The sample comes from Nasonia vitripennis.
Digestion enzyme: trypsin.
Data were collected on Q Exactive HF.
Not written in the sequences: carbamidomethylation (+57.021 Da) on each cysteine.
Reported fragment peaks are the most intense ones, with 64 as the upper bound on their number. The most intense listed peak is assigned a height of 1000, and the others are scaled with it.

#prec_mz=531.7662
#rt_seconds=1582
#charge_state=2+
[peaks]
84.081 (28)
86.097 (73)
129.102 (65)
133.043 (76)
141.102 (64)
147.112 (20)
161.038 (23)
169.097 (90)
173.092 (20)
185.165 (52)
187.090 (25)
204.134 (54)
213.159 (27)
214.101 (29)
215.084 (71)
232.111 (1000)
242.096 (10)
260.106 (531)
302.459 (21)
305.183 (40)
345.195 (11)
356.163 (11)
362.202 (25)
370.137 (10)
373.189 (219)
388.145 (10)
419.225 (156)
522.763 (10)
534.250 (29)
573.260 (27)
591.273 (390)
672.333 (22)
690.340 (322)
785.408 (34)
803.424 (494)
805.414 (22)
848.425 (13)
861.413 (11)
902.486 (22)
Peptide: CVLVGDGGTGK, probability 0.99
Modified residues: only the fixed ones | Formula: C43H75N13O16S | Mass error: +0.3 ppm | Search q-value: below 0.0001 | Species: Nasonia vitripennis
Marked peaks: immonium K-NH3 = 84.081, immonium L/I = 86.097, y1-H2O = 129.102, a1 = 133.043, y1 = 147.112, internal VL-CO = 185.165, y2 = 204.134, internal VL = 213.159, a2 = 232.111, b2-H2O = 242.096, b2 = 260.106, y3 = 305.183, a3 = 345.195, y4 = 362.202, b3 = 373.189, y5 = 419.225, precursor-H2O++ = 522.763, y6 = 534.250, y7-H2O = 573.260, y7 = 591.273, y8-H2O = 672.333, y8 = 690.340, y9-H2O = 785.408, y9 = 803.424, y10 = 902.486